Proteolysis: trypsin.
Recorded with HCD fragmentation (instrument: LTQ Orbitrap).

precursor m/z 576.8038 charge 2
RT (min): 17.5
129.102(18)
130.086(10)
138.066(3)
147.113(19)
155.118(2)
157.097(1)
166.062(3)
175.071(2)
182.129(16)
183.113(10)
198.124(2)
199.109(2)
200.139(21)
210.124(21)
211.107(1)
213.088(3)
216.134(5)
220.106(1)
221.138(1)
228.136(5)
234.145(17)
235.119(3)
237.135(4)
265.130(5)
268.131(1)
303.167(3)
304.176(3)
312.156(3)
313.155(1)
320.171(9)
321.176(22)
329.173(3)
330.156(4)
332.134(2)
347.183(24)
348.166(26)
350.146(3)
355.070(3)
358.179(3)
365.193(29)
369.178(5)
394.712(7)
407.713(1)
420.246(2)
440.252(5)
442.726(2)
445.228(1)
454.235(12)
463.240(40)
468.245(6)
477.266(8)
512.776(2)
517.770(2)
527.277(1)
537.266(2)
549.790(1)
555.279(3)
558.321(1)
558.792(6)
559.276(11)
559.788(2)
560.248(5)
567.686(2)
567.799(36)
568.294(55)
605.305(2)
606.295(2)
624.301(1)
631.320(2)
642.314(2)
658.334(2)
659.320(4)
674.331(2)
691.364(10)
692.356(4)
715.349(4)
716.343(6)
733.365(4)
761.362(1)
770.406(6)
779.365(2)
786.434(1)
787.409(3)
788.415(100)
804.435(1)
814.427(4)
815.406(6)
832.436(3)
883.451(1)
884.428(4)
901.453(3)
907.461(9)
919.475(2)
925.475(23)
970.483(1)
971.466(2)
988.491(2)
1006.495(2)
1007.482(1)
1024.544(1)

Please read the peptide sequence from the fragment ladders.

For the precursor at m/z 576.8038 in charge state 2+, the neutral mass is 1151.593 Da.

Stepping through the y ions from the C-terminus, beginning from water plus a proton (19.018):
y1 147.113: +128.095 = K
y2 234.145: +87.032 = S
y3 321.176: +87.031 = S
y4 420.246: +99.070 = V
y5 477.266: +57.020 = G
y7 691.364: +214.098 = a gap that could be D + V
y8 788.415: +97.051 = P
y9 925.475: +137.060 = H
y10 1024.544: +99.069 = V
Difference between MH+ and the last y ion: 128.06 = Q

b series, N-terminal end first, starting from the mass of a proton (1.007):
b2 228.136: +227.129 = a gap that could be A + R, or L/I + N, or Q + V
b3 365.193: +137.057 = H
b(n) 733.365: +368.172 = an unresolved gap
b(n) 832.436: +99.071 = V
b(n) 1006.495: +174.059 = a gap consistent with S + S
End of the b ladder to MH+ - H2O: 128.09 = K

Partial sequence: QVHP<214.098>GVSSK.

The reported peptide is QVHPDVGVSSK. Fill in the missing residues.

Gap 214.098 -> DV (214.095)
Calculated mass 1151.593 Da; observed 1151.593 Da.

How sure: 99%
Peaks accounted for: y1 (147.113), y2 (234.145), y3 (321.176), y4 (420.246), y5 (477.266), y7 (691.364), y8 (788.415), y8^2+ (394.712), y9 (925.475), y9^2+ (463.240), y10 (1024.544), y10^2+ (512.776), b2 (228.136), b3 (365.193), b7 (733.365), b8 (832.436), b10 (1006.495), y1-H2O (129.102), y1-NH3 (130.086), y2-H2O (216.134), y3-H2O (303.167), y6-H2O (558.321), y7-NH3 (674.331), y8-H2O (770.406), y9-H2O (907.461), y9-H2O^2+ (454.235), b2-H2O (210.124), b2-NH3 (211.107), b3-H2O (347.183), b3-NH3 (348.166), b5-NH3 (560.248), b6-H2O (658.334), b6-NH3 (659.320), b7-H2O (715.349), b7-NH3 (716.343), b7-H2O^2+ (358.179), b8-H2O (814.427), b8-NH3 (815.406), b8-H2O^2+ (407.713), b9-H2O (901.453), b10-H2O (988.491), a2 (200.139), a8 (804.435), prec-H2O^2+ (567.799), prec-NH3^2+ (568.294), int(VG) (157.097), int(SS) (175.071), int(PD) (213.088), int(HP) (235.119), int(VH) (237.135), int(PDV) (312.156), int(HPD) (350.146), int(PDVG) (369.178), int(PDVGV) (468.245), int(PDVGVS) (555.279)